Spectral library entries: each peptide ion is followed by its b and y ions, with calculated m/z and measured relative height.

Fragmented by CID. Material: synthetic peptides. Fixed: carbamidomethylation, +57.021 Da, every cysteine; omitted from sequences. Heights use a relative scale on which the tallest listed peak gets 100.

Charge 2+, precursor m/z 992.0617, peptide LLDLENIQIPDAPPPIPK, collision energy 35
- 551.355[3.0] <y5>
- 584.329[2.0] <b5>
- 648.408[16.0] <y6>
- 698.372[4.0] <b6>
- 719.445[7.0] <y7>
- 811.456[10.0] <b7>
- 931.525[100.0] <y9>
- 939.515[10.0] <b8>
- 1044.609[17.0] <y10>
- 1052.599[34.0] <b9>
- 1172.667[21.0] <y11>
- 1264.678[1.0] <b11>
- 1285.751[4.0] <y12>
- 1335.715[9.0] <b12>
- 1399.794[4.0] <y13>
- 1528.837[1.0] <y14>
- 1529.821[1.0] <b14>
- 1739.958[3.0] <b16>

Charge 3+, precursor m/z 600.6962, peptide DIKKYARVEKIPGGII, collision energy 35
- 229.118[7.9] <b2>
- 438.259[5.3] <b7++>
- 456.282[23.7] <y5>
- 485.308[2.6] <b4>
- 487.793[7.9] <b8++>
- 569.366[5.3] <y6>
- 576.859[5.3] <y11++>
- 616.362[7.9] <b10++>
- 658.390[47.4] <y12++>
- 672.904[34.2] <b11++>
- 721.430[21.1] <b12++>
- 722.438[65.8] <y13++>
- 749.941[7.9] <b13++>
- 778.451[18.4] <b14++>
- 786.485[100.0] <y14++>
- 826.503[10.5] <y8>
- 834.993[34.2] <b15++>

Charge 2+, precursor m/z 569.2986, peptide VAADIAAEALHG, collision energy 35
- 171.113[5.0] <b2>
- 213.098[9.0] <y2>
- 242.150[4.0] <b3>
- 326.182[6.0] <y3>
- 357.177[14.0] <b4>
- 391.214[1.0] <y8++>
- 397.219[20.0] <y4>
- 470.261[43.0] <b5>
- 484.246[5.0] <y10++>
- 519.764[5.0] <y11++>
- 526.262[23.0] <y5>
- 531.783[29.0] <b11++>
- 541.298[35.0] <b6>
- 597.299[53.0] <y6>
- 612.335[13.0] <b7>
- 668.336[100.0] <y7>
- 741.378[14.0] <b8>
- 781.420[21.0] <y8>
- 812.415[7.0] <b9>
- 896.447[18.0] <y9>
- 925.499[11.0] <b10>
- 967.484[39.0] <y10>
- 1038.521[5.0] <y11>

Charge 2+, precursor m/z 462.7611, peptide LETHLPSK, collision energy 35
- 147.113[5.0] <y1>
- 234.145[6.0] <y2>
- 243.134[38.0] <b2>
- 291.174[2.0] <y5++>
- 331.198[61.0] <y3>
- 341.698[64.0] <y6++>
- 344.182[8.0] <b3>
- 389.708[5.0] <b7++>
- 406.219[17.0] <y7++>
- 444.282[63.0] <y4>
- 481.241[12.0] <b4>
- 581.341[23.0] <y5>
- 594.325[49.0] <b5>
- 682.388[100.0] <y6>
- 691.377[3.0] <b6>
- 778.409[10.0] <b7>
- 811.431[9.0] <y7>

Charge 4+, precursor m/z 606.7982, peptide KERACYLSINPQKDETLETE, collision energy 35
- 249.108[10.0] <y2>
- 378.151[2.0] <y3>
- 404.692[1.0] <b6++>
- 461.234[3.0] <b7++>
- 487.582[3.0] <b12+++>
- 491.235[2.0] <y4>
- 504.750[3.0] <b8++>
- 530.280[2.0] <b13+++>
- 561.292[9.0] <b9++>
- 568.623[3.0] <b14+++>
- 592.282[4.0] <y5>
- 595.283[10.0] <y10++>
- 618.314[24.0] <b10++>
- 645.314[9.0] <b5>
- 652.304[1.0] <y11++>
- 683.014[19.0] <b17+++>
- 721.325[2.0] <y6>
- 723.016[2.0] <y18+++>
- 726.028[100.0] <b18+++>
- 730.869[3.0] <b12++>
- 759.711[54.0] <b19+++>
- 766.030[3.0] <y19+++>
- 794.917[1.0] <b13++>
- 836.352[3.0] <y7>
- 967.475[3.0] <b16++>

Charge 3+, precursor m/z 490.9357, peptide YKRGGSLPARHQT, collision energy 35
- 248.124[4.1] <y2>
- 281.658[5.4] <b5++>
- 325.174[5.4] <b6++>
- 355.191[100.0] <y6++>
- 381.716[52.7] <b7++>
- 385.183[2.7] <y3>
- 411.733[2.7] <y7++>
- 430.243[8.1] <b8++>
- 448.267[2.7] <b3>
- 455.249[6.8] <y8++>
- 465.761[4.1] <b9++>
- 541.284[5.4] <y4>
- 543.812[17.6] <b10++>
- 562.310[5.4] <b5>
- 590.321[10.8] <y11++>
- 612.321[87.8] <y5>
- 649.342[2.7] <b6>
- 654.368[5.4] <y12++>
- 676.371[25.7] <b12++>
- 709.374[73.0] <y6>
- 762.426[54.1] <b7>

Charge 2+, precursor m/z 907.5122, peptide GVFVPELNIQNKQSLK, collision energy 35
- 304.166[13.0] <b3>
- 347.229[2.0] <y3>
- 403.234[5.0] <b4>
- 475.287[2.0] <y4>
- 593.351[3.0] <y10++>
- 603.382[3.0] <y5>
- 706.399[100.0] <y12++>
- 717.425[5.0] <y6>
- 742.413[3.0] <b7>
- 755.933[23.0] <y13++>
- 777.917[1.0] <b14++>
- 829.467[19.0] <y14++>
- 834.459[2.0] <b15++>
- 845.484[9.0] <y7>
- 856.456[2.0] <b8>
- 879.001[4.0] <y15++>
- 958.568[6.0] <y8>
- 969.540[2.0] <b9>
- 1072.611[14.0] <y9>
- 1097.599[2.0] <b10>
- 1185.695[7.0] <y10>
- 1314.738[4.0] <y11>
- 1339.737[1.0] <b12>
- 1411.790[98.0] <y12>
- 1467.795[2.0] <b13>
- 1510.859[2.0] <y13>
- 1554.828[2.0] <b14>
- 1667.911[1.0] <b15>

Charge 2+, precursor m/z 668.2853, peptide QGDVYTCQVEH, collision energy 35
- 285.119[7.0] <y2>
- 301.114[8.0] <b3>
- 384.188[16.0] <y3>
- 400.183[11.0] <b4>
- 468.698[11.0] <y7++>
- 512.246[13.0] <y4>
- 518.232[12.0] <y8++>
- 563.246[26.0] <b5>
- 575.745[3.0] <y9++>
- 604.256[4.0] <y10++>
- 672.277[2.0] <y5>
- 773.325[100.0] <y6>
- 824.324[3.0] <b7>
- 936.388[100.0] <y7>
- 952.383[3.0] <b8>
- 1035.456[14.0] <y8>
- 1051.451[3.0] <b9>
- 1150.483[7.0] <y9>
- 1180.494[6.0] <b10>
- 1207.505[2.0] <y10>

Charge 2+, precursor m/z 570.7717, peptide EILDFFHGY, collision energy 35
- 182.081[2.0] <y1>
- 239.103[3.0] <y2>
- 243.134[10.0] <b2>
- 356.218[3.0] <b3>
- 376.162[28.0] <y3>
- 449.708[59.0] <y7++>
- 451.724[2.0] <b7++>
- 471.245[5.0] <b4>
- 480.235[10.0] <b8++>
- 506.250[2.0] <y8++>
- 523.230[74.0] <y4>
- 618.313[3.0] <b5>
- 670.298[100.0] <y5>
- 765.382[3.0] <b6>
- 785.325[70.0] <y6>
- 898.409[36.0] <y7>
- 902.441[1.0] <b7>
- 959.462[2.0] <b8>

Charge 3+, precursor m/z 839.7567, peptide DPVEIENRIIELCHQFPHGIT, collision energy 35
- 312.155[3.6] <b3>
- 427.230[7.1] <y4>
- 441.198[7.1] <b4>
- 468.738[1.8] <y8++>
- 477.238[8.9] <b8++>
- 524.283[14.3] <y5>
- 533.780[5.4] <b9++>
- 548.753[3.6] <y9++>
- 554.282[3.6] <b5>
- 590.322[3.6] <b10++>
- 605.295[5.4] <y10++>
- 654.843[12.5] <b11++>
- 669.817[3.6] <y11++>
- 671.351[10.7] <y6>
- 683.325[3.6] <b6>
- 711.385[5.4] <b12++>
- 726.359[3.6] <y12++>
- 782.901[12.5] <y13++>
- 791.401[100.0] <b13++>
- 797.368[1.8] <b7>
- 799.410[7.1] <y7>
- 859.930[12.5] <b14++>
- 860.951[1.8] <y14++>
- 917.973[12.5] <y15++>
- 923.959[42.9] <b15++>
- 936.469[14.3] <y8>
- 953.469[5.4] <b8>
- 982.494[16.1] <y16++>
- 997.494[57.1] <b16++>
- 1039.036[30.4] <y17++>
- 1046.020[14.3] <b17++>
- 1066.553[7.1] <b9>
- 1096.499[10.7] <y9>
- 1103.557[33.9] <y18++>
- 1114.549[30.4] <b18++>
- 1143.060[12.5] <b19++>
- 1153.092[10.7] <y19++>
- 1179.637[7.1] <b10>
- 1199.602[1.8] <b20++>
- 1209.583[3.6] <y10>
- 1308.679[10.7] <b11>
- 1338.626[5.4] <y11>
- 1421.763[5.4] <b12>
- 1581.794[3.6] <b13>

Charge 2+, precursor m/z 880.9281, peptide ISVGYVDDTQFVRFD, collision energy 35
- 437.214[30.9] <y3>
- 514.246[4.4] <y8++>
- 520.277[10.3] <b5>
- 536.283[13.2] <y4>
- 571.759[1.5] <y9++>
- 619.345[7.4] <b6>
- 621.293[7.4] <y10++>
- 683.351[22.1] <y5>
- 702.825[4.4] <y11++>
- 731.336[7.4] <y12++>
- 734.372[10.3] <b7>
- 740.875[22.1] <b13++>
- 780.870[20.6] <y13++>
- 811.410[17.7] <y6>
- 814.409[79.4] <b14++>
- 824.386[100.0] <y14++>
- 849.399[86.8] <b8>
- 912.457[22.1] <y7>
- 1027.484[19.1] <y8>
- 1078.505[11.8] <b10>
- 1142.511[39.7] <y9>
- 1225.573[8.8] <b11>
- 1241.580[41.2] <y10>
- 1324.642[17.7] <b12>
- 1404.643[8.8] <y11>
- 1461.664[23.5] <y12>
- 1560.733[1.5] <y13>

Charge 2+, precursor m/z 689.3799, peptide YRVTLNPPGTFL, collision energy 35
- 279.170[5.0] <y2>
- 320.172[2.0] <b2>
- 419.240[1.0] <b3>
- 520.288[2.0] <b4>
- 534.292[6.0] <y5>
- 550.298[6.0] <b10++>
- 623.833[22.0] <b11++>
- 631.345[100.0] <y6>
- 633.372[14.0] <b5>
- 745.388[10.0] <y7>
- 747.415[96.0] <b6>
- 844.468[5.0] <b7>
- 858.472[1.0] <y8>
- 959.520[1.0] <y9>
- 998.542[2.0] <b9>
- 1058.588[2.0] <y10>
- 1099.589[9.0] <b10>